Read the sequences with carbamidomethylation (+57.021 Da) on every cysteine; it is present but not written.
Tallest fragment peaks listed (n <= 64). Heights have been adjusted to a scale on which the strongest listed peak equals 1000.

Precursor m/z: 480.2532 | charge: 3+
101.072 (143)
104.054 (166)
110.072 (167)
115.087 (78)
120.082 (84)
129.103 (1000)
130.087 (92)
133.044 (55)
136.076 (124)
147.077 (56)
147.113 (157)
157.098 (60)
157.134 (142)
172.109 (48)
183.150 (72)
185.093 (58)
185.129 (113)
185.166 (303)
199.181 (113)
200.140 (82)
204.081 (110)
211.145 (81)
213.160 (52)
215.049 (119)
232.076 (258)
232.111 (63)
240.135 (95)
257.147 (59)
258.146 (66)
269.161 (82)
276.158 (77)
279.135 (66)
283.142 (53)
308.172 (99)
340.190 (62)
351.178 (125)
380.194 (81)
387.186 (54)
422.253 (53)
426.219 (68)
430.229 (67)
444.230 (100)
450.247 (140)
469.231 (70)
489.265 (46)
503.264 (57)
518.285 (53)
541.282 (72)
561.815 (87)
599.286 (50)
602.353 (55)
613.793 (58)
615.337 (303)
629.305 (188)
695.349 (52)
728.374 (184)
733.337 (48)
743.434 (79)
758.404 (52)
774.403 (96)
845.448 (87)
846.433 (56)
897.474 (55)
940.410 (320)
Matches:
* KMPSPPGQPLEEK as its M+1 isotope: 0.90
Chemical formula: C63H104N16O20S
Explained intensity: 35%
Observed mass: 1437.738 Da (M+1 peak)
Peak identities:
101.072: imm. Q
104.054: imm. M
129.103: y1-H2O
130.087: y1-NH3
147.113: y1
258.146: y2-H2O
276.158: y2
308.172: y5++
387.186: y3-H2O
426.219: b4-H2O
444.230: b4
518.285: y4
541.282: b5
615.337: y5
695.349: b7
897.474: y8

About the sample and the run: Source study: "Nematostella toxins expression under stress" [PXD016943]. Sample origin: Nematostella vectensis. Recorded for this sample: material: whole polyps (3 females pooled); strain: North Carolina population; treatment: control (20 °C, normal conditions). The proteins underwent trypsin digestion. Acquisition: HCD on Q Exactive.